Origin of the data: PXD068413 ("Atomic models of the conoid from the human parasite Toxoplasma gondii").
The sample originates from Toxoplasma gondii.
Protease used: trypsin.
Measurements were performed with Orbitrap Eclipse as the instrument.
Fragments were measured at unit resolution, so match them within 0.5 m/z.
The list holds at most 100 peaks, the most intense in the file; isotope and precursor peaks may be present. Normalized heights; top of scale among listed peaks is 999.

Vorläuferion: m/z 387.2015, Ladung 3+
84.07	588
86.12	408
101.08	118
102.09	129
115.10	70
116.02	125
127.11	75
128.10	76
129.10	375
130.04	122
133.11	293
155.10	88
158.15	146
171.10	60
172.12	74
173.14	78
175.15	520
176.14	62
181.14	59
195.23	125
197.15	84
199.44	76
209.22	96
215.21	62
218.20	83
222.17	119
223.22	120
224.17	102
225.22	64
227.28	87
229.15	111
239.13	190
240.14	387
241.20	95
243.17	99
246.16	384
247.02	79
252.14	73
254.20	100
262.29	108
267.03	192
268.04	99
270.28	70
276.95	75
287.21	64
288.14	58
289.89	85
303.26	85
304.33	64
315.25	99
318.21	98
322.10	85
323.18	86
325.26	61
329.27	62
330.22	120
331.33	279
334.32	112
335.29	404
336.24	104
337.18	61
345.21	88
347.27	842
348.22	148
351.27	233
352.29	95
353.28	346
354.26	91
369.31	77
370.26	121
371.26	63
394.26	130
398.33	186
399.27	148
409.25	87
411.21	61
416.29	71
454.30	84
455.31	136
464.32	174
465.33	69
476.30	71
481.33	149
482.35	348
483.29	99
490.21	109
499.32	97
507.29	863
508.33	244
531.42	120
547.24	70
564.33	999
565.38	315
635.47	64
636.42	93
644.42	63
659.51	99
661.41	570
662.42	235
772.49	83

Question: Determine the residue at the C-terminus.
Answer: Arginine (R)

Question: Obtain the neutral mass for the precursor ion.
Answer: Computed: 1158.583 Da. Method: (m/z − 1.00728) × 3.

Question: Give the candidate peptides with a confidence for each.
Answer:
1) QKLEPGC(cam)TAR (prob. 99%)

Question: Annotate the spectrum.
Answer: y1 175.15 | y2 246.16 | y3 347.27 | y4 507.29 | y5 564.33 | y6 661.41 | y6^2+ 331.33 | b2^2+ 129.10 | b3 370.26 | b4 499.32 | y1-NH3 158.15 | y3-H2O 329.27 | y3-NH3 330.22 | y4-NH3 490.21 | y5-NH3 547.24 | b2-NH3 240.14 | b3-NH3 353.28 | b4-H2O 481.33 | b4-NH3 482.35 | a1 101.08 | y2-NH3 or a2 229.15 | Imm-L/I 86.12 | b3-NH3 isotope 354.26 | b4-NH3 isotope 483.29 | y4 isotope 508.33 | y5 isotope 565.38 | y6 isotope 662.42

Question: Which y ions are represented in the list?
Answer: y1, y2, y3, y4, y5 and y6.

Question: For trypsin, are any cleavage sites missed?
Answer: n = 1; after K2.